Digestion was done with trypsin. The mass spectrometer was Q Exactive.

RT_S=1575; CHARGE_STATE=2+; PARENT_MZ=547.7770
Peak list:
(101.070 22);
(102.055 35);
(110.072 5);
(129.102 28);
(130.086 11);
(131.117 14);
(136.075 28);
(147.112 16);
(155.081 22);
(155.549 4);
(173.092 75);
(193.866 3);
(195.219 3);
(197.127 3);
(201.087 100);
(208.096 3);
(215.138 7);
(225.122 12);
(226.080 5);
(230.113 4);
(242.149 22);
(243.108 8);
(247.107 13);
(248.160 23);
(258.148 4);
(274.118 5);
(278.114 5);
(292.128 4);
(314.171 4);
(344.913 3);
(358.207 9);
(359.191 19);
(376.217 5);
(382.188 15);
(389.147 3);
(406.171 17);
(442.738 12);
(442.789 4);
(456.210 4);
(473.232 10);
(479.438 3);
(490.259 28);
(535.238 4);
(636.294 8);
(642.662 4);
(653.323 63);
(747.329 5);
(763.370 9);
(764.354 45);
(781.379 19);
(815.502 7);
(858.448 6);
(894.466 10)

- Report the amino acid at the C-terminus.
  K (lysine).

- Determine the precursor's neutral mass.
  1093.539 Da; that is (m/z − 1.00728) times 2.

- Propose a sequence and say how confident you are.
  AEIQYNQTK
Estimated confidence: high, 99%

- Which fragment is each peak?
  147.11 = y1, 248.16 = y2, 376.22 = y3, 490.26 = y4, 653.32 = y5, 781.38 = y6, 894.47 = y7, 201.09 = b2, 314.17 = b3, 129.10 = y1-H2O, 130.09 = y1-NH3, 358.21 = y3-H2O, 359.19 = y3-NH3, 473.23 = y4-NH3, 636.29 = y5-NH3, 763.37 = y6-H2O, 764.35 = y6-NH3, 382.19 = y6-H2O 2+, 173.09 = a2, 230.11 = int(QT), 242.15 = int(IQ), 243.11 = int(NQ), 278.11 = int(YN), 292.13 = int(QY), 406.17 = int(QYN), 101.07 = Imm-Q, 102.06 = Imm-E, 136.08 = Imm-Y

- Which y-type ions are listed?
  y1, y2, y3, y4, y5, y6 and y7.

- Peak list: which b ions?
  b2 and b3.

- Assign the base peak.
  mz=201.087; ion=b2; description=the first 2 residues (AE), charge 1+

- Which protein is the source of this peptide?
  Outer membrane efflux protein (HMPREF9195_01034, A0AA87TF86, Treponema medium), residues 194 to 202.